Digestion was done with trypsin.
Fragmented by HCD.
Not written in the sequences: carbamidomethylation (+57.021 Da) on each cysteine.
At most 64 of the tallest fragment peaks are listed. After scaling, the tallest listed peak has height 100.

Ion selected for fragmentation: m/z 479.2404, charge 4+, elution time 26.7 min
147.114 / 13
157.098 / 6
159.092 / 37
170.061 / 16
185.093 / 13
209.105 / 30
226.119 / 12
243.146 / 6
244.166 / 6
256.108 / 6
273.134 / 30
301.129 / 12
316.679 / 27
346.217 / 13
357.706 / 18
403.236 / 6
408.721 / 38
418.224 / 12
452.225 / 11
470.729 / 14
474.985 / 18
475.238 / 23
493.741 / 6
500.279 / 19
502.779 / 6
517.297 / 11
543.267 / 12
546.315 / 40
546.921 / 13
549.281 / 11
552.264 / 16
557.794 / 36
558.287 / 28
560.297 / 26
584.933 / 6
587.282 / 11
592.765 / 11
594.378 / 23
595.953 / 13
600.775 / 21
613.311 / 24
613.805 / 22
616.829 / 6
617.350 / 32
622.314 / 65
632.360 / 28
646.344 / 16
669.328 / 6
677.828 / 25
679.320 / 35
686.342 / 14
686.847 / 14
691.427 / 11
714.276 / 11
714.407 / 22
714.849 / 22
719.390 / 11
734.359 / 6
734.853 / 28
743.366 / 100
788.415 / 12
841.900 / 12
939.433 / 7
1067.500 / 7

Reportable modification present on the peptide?
No reportable modification.

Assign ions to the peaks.
y1 +K	147.11
y4 +GRW	546.32
y5 +A	617.35
y6 +P	714.41
y6^2+	357.71
y8^2+ +RE	500.28
y9^2+ +D	557.79
y10^2+ +E	622.31
y11^2+ +Q	686.34
y12^2+ +G	714.85
y13^2+ +G	743.37
y15^3+ +NW	595.95
b2 +KN	243.15
b5 +WGG	543.27
b10^2+	600.78
y9-NH3^2+	549.28
y10-H2O^2+	613.31
y10-NH3^2+	613.81
y11-NH3^2+	677.83
y13-H2O^2+	734.36
y13-NH3^2+	734.85
b2-NH3	226.12
p-NH3^4+	474.99
internal-NW-CO	273.13
internal-NW	301.13
immonium W	159.09
p-NH3^4+ M+1	475.24
y11^2+ M+1	686.85

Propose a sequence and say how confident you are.
KNWGGQEDREPAGRWK (almost certain)

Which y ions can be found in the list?
y1, y4, y5, y6, y8, y9, y10, y11, y12, y13 and y15.

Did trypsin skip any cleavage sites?
Uncut after K1, R9 and R14; total 3.

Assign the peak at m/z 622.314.
The identity of the m/z 622.314 peak is y10^2+: the last 10 residues (EDREPAGRWK), charge 2+.

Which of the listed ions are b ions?
b2, b5 and b10.